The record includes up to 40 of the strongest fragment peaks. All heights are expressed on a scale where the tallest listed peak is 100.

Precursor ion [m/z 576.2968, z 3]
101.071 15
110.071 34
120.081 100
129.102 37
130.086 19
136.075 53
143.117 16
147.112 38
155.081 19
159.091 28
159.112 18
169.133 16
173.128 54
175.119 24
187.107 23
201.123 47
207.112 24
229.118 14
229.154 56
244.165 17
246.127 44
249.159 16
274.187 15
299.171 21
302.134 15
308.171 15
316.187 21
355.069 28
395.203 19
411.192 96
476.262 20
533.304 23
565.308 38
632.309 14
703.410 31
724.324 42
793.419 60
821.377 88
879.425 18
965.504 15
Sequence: GIHSVAIDLPGNGFSDK
Confidence: highly likely
Alternatives: none close
PTMs: none
Molecular formula: C76H119N21O25
Precursor mass error: -0.0 ppm
Explained intensity: 58%
Bond coverage: 7 of 16
Residues whose order the peaks leave open: G1-H3, V5-A6, I7-D8, G11-D16
Peak identities: H immonium (110.071) | F immonium (120.081) | y1-H2O (129.102) | y1-NH3 (130.086) | a2 (143.117) | y1 (147.112) | int PG (155.081) | int SV-CO (159.112) | int SV (187.107) | int ID-CO (201.123) | int ID (229.118) | b3 (308.171) | b4 (395.203) | y8^2+ (411.192) | b5-H2O (476.262) | b6 (565.308) | y7 (724.324) | b8 (793.419) | y8 (821.377)

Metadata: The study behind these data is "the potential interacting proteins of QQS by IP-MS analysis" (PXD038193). Sample organism: Arabidopsis thaliana. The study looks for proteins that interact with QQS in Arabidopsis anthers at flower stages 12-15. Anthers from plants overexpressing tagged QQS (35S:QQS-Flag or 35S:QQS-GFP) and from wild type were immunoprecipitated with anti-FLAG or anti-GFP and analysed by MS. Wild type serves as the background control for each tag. Conditions of this sample: material: anthers; time: flower stage 12-15; genotype: wild type; extract: anti-FLAG immunoprecipitation. Protease used: trypsin. Acquired on LTQ with HCD.